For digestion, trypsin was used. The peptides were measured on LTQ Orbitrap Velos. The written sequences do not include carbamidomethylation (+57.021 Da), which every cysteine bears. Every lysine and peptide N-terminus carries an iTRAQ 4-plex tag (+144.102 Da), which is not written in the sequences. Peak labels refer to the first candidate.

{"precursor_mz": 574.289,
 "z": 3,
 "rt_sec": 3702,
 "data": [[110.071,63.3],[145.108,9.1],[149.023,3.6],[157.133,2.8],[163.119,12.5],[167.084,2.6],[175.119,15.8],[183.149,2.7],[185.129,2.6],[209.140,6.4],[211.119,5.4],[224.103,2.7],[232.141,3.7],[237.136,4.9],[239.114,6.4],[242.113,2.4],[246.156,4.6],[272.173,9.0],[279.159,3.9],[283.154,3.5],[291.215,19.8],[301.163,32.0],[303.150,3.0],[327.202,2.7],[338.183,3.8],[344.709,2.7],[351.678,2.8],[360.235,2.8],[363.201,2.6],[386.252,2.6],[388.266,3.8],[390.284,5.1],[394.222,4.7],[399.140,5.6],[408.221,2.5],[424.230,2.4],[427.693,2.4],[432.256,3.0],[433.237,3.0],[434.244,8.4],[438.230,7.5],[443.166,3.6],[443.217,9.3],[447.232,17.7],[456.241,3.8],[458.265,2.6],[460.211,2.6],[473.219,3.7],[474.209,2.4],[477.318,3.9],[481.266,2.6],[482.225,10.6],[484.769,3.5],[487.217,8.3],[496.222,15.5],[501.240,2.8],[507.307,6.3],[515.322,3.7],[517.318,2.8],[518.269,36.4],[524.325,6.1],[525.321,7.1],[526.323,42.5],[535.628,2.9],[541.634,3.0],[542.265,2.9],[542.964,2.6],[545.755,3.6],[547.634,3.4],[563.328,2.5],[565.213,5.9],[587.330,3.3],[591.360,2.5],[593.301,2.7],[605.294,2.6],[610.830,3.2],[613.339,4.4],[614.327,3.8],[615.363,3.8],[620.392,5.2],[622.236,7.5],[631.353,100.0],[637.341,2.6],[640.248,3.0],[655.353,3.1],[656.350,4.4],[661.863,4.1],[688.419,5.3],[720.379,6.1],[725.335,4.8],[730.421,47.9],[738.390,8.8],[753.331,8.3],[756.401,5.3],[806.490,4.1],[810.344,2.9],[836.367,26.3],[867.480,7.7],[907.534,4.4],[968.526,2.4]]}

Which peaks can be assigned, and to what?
[(175.119, "y1 +R"), (246.156, "y2 +A"), (447.232, "y4 +SN"), (518.269, "y5 +A"), (631.353, "y6 +I"), (730.421, "y7 +V"), (867.480, "y8 +H"), (434.244, "y8^2"), (968.526, "y9 +T"), (484.769, "y9^2"), (613.339, "y12^2 +SGI"), (661.863, "y13^2 +P"), (232.141, "b1 +S"), (399.140, "b2 +S(+79.97)"), (640.248, "b5 +PSG"), (753.331, "b6 +I"), (496.222, "b8^2 +TH"), (545.755, "b9^2 +V"), (501.240, "y5-NH3"), (614.327, "y6-NH3"), (301.163, "b2-H3PO4"), (565.213, "b4-H2O"), (542.265, "b5-H3PO4"), (622.236, "b5-H2O"), (655.353, "b6-H3PO4"), (756.401, "b7-H3PO4"), (836.367, "b7-H2O"), (487.217, "b8-H2O^2"), (725.335, "a6"), (541.634, "p-H3PO4^3"), (157.133, "int. IA-CO"), (185.129, "int. IA"), (209.140, "int. HV-CO"), (211.119, "int. TH-CO"), (224.103, "int. PSG-H2O"), (237.136, "int. HV"), (239.114, "int. TH"), (242.113, "int. PSG"), (338.183, "int. THV"), (456.241, "int. PSGIT"), (593.301, "int. PSGITH"), (110.071, "immonium H"), (145.108, "cleaved tag")]

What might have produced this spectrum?
SS(+79.97)PSGITHVIASNAR
Chance of being right: 0.95